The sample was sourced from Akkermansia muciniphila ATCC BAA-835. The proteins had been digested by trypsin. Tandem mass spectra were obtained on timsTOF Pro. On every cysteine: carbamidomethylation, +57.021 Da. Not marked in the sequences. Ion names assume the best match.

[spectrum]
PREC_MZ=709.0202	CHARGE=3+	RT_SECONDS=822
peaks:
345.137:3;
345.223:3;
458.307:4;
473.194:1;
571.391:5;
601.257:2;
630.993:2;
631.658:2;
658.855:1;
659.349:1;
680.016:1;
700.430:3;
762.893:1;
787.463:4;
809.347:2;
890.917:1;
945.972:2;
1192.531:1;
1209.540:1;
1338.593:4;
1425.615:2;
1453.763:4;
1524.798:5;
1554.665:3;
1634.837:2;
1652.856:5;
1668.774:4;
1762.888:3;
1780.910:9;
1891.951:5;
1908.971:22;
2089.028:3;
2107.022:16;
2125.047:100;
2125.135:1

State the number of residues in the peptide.
Its length is 19 residues.

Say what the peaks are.
345.223 = y(3) +AVR, 458.307 = y(4) +I, 571.391 = y(5) +L, 700.430 = y(6) +E, 787.463 = y(7) +S, 658.855 = y(12) 2+, 1453.763 = y(13) +H, 1524.798 = y(14) +A, 762.893 = y(14) 2+, 1652.856 = y(15) +Q, 1780.910 = y(16) +Q, 1908.971 = y(17) +Q, 345.137 = b(3) +SEQ, 473.194 = b(4) +Q, 601.257 = b(5) +Q, 809.347 = b(7) +AH, 1209.540 = b(11), 1338.593 = b(12) +E, 1425.615 = b(13) +S, 1554.665 = b(14) +E, 890.917 = b(16) 2+ +LI, 1634.837 = y(15)-H2O, 1762.888 = y(16)-H2O, 1891.951 = y(17)-NH3, 945.972 = y(17)-H2O 2+, 1192.531 = b(11)-NH3, 2125.047 = p

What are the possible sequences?
SEQQQAHPTTTESELIAVR 99%

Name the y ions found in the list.
y3, y4, y5, y6, y7, y12, y13, y14, y15, y16 and y17.

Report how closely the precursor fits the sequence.
Using the theoretical m/z of 709.0222, one obtains an error of -2.8 ppm.

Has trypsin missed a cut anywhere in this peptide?
None were missed.